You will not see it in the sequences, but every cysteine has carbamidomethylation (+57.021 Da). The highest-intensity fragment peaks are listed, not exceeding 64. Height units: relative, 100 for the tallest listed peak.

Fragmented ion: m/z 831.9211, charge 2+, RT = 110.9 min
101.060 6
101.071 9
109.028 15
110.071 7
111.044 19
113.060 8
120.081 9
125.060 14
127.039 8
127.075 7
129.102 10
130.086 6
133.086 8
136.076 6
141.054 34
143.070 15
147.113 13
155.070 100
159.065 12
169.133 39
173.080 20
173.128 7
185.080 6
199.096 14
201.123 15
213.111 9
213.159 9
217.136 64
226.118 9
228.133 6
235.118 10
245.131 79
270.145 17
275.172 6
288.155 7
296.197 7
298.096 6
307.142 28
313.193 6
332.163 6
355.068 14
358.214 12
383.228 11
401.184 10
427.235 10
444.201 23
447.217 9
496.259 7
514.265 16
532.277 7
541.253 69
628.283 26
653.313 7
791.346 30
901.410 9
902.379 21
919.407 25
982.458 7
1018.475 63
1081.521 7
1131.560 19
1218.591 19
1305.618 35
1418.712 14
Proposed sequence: LMISSIVQYSPHCK
Confidence: confident, 99%
Lower-ranked matches: none found
Modifications: only the fixed ones; Molecular formula: C73H119N19O21S2; Calculated monoisotopic mass: 1661.8269 Da; Error: +0.4 ppm; Protein: L-lactate dehydrogenase A-like 6B (LDHAL6B, Q9BYZ2); Residues: 168-181; Neutral mass: 1661.828 Da; Residues the ladder does not order: L1-M2
What each peak is: immonium Q at 101.071, immonium H at 110.071, y1-H2O at 129.102, y1-NH3 at 130.086, immonium Y at 136.076, y1 at 147.113, internal IS-CO at 173.128, internal IS at 201.123, internal IV at 213.159, a2 at 217.136, internal VQ at 228.133, internal PH at 235.118, b2 at 245.131, internal ISS-H2O at 270.145, internal ISS at 288.155, internal HC at 298.096, y2 at 307.142, internal MIS at 332.163, b3 at 358.214, b4-H2O at 427.235, y3 at 444.201, b5-H2O at 514.265, b5 at 532.277, y4 at 541.253, y5 at 628.283, y11²⁺ at 653.313, y6 at 791.346, y7-NH3 at 902.379, y7 at 919.407, y8 at 1018.475, y9 at 1131.560, y10 at 1218.591, y11 at 1305.618, y12 at 1418.712

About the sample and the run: The specimen is from Homo sapiens. Recorded for this sample: material: ejaculated spermatozoa. The proteins had been digested by trypsin. Fragmentation: HCD.